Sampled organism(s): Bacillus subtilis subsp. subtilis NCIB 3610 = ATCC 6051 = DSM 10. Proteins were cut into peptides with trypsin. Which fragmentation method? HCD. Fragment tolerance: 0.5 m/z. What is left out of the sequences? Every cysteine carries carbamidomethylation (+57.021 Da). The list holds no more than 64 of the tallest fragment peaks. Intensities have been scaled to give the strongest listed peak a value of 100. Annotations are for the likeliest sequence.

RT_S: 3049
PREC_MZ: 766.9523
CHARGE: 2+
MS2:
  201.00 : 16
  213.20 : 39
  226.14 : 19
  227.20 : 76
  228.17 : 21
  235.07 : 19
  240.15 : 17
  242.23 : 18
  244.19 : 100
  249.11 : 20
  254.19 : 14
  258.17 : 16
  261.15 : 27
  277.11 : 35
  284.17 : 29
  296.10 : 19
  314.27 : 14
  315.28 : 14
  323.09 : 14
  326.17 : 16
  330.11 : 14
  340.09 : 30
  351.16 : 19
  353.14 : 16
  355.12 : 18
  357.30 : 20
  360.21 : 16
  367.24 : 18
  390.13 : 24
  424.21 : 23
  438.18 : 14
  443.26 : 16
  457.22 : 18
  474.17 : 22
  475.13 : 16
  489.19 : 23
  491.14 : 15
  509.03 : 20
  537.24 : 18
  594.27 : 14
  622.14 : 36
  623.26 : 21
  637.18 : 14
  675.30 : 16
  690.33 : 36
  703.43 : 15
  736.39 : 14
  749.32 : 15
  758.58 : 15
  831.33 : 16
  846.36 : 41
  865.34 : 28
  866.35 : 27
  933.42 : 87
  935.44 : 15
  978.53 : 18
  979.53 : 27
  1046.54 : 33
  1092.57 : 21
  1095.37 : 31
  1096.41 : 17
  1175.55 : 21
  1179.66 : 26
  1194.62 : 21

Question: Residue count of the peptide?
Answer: Residue count: 14.

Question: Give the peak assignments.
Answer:
244.19 → y2 +PK
357.30 → y3 +L
865.34 → y7
978.53 → y8 +I
284.17 → b3 +LAV
355.12 → b4 +A
226.14 → y2-H2O
424.21 → b5-H2O
537.24 → b6-H2O

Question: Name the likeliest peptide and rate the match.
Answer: LAVASIIGQHWLPK
Conf.: 99%

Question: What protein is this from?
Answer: Uncharacterized HTH-type transcriptional regulator YkuM (ykuM, O34827), residues 95 to 108.

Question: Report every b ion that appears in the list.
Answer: b3 and b4.